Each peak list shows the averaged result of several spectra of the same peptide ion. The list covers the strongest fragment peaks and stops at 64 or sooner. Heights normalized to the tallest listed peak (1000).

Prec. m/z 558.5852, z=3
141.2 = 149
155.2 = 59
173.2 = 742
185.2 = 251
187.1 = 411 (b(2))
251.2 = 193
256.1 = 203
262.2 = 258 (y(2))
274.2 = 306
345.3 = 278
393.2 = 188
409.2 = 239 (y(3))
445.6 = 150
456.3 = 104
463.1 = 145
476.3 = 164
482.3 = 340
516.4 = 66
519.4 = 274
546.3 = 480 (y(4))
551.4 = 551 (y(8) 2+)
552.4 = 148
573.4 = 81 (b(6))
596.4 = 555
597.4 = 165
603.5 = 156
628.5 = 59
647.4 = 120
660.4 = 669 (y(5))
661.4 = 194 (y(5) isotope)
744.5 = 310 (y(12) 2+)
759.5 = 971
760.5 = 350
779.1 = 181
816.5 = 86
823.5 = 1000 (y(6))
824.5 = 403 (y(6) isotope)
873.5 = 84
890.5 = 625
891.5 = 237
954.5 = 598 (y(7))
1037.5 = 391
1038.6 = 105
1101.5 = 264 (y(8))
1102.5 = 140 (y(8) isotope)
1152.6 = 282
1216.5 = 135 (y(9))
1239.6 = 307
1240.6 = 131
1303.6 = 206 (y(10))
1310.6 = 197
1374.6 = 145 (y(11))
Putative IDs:
#1 VSLASDFMYNHM(ox)SR (0.99)
Molecular formula: C71H108N20O23S2
Matched intensity: 41%

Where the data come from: Species: Zea mays. Fragmentation was carried out by HCD. Fragment tolerance: 0.5 m/z.